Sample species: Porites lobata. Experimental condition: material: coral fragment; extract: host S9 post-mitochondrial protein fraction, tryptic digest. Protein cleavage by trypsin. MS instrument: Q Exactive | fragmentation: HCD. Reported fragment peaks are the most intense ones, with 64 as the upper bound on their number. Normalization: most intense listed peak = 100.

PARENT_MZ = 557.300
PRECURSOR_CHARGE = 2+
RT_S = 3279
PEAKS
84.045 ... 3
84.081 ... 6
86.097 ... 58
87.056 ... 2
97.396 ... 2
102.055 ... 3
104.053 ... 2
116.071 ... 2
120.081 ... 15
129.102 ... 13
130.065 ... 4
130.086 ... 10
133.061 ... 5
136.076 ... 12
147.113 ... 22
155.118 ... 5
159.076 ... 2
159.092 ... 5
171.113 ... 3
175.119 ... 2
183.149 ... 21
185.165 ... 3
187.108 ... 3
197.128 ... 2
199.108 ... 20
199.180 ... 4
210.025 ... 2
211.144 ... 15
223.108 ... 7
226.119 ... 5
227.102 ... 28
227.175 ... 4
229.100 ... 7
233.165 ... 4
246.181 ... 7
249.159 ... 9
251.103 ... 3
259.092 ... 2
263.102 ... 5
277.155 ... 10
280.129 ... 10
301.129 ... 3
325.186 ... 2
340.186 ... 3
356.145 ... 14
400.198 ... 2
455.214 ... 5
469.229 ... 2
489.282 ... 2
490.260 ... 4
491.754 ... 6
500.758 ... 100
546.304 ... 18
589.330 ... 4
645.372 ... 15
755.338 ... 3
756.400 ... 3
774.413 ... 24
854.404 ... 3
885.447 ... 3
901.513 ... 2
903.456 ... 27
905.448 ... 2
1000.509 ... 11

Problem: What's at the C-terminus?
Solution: K = lysine.

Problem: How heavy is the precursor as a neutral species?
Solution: From (m/z − 1.00728) × 2 we get 1112.585 Da.

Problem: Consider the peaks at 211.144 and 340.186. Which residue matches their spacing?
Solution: Measured gap 129.042 versus residue mass 129.043: a match to glutamate (E).

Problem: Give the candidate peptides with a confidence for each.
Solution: LPEEVGGWVK 0.99

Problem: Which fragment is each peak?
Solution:
E-H2O immonium: 84.045
K-NH3 immonium: 84.081
L/I immonium: 86.097
E immonium: 102.055
y1-H2O: 129.102
y1-NH3: 130.086
y1: 147.113
W immonium: 159.092
a2: 183.149
internal PE-CO: 199.108
b2: 211.144
internal PE: 227.102
y2: 246.181
internal EE: 259.092
internal GGW: 301.129
b3: 340.186
internal PEE: 356.145
internal VGGW: 400.198
internal PEEV: 455.214
b4: 469.229
y4: 489.282
y9-H2O(2+): 491.754
y9(2+): 500.758
y5: 546.304
y6: 645.372
y7-H2O: 756.400
y7: 774.413
y8-H2O: 885.447
y8: 903.456
y9: 1000.509

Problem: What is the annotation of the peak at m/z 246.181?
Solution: Ion: y2. m/z: 246.181. Corresponds to the last 2 residues (VK), charge 1+.

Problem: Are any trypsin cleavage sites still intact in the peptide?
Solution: Count: 0.

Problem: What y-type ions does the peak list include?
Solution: y1, y2, y4, y5, y6, y7, y8 and y9.